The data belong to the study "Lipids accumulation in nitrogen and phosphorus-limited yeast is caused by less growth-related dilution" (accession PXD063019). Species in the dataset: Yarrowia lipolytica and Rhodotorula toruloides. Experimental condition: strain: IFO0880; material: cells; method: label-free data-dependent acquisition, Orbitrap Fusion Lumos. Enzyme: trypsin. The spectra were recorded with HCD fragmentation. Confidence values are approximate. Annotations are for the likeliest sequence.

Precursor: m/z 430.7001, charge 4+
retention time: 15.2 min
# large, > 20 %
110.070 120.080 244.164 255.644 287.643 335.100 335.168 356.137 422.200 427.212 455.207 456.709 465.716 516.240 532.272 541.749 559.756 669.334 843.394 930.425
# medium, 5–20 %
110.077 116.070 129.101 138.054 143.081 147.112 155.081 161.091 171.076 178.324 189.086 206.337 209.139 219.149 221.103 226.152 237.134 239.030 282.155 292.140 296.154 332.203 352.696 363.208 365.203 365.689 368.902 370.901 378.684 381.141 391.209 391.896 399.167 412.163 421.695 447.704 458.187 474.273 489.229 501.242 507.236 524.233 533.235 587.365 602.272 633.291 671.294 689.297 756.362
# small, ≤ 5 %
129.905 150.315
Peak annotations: 120.080 = immonium F, 465.716 = y9++, 559.756 = y11++, 356.137 = b3, 516.240 = y10++, 422.200 = y8++, 532.272 = y5, 455.207 = b4, 110.070 = immonium H, 335.168 = y6++, 244.164 = y2, 843.394 = y8, 669.334 = y6, 930.425 = y9, 427.212 = a4, 456.709 = y9-H2O++, 756.362 = y7, 292.140 = b3-CH4SO, 378.684 = y7++, 602.272 = b5, 129.101 = y1-H2O, 237.134 = internal-HV, 507.236 = y10-H2O++, 209.139 = internal-HV-CO, 155.081 = b2-CH4SO, 189.086 = internal-ST, 161.091 = internal-ST-CO, 633.291 = y12++, 171.076 = internal-ST-H2O, 671.294 = b6-H2O, 391.209 = b4-CH4SO, 226.152 = y2-H2O, 147.112 = y1, 501.242 = y14+++
Putative peptide: AM(+15.99)HVFSTSSSHSNSPK (confident, 99%)
Modified residues: oxidation on M2
Elemental formula: C71H110N22O26S
Theoretical neutral mass: 1718.7682 Da
Error: +1.8 ppm
Intensity explained: 67%
Bond coverage: 12 of 15
Protein match: Homocysteine S-methyltransferase (FGENESH: predicted gene_8.62, A0A0K3CMF6)
Species: Rhodotorula toruloides
Precursor neutral mass: 1718.771 Da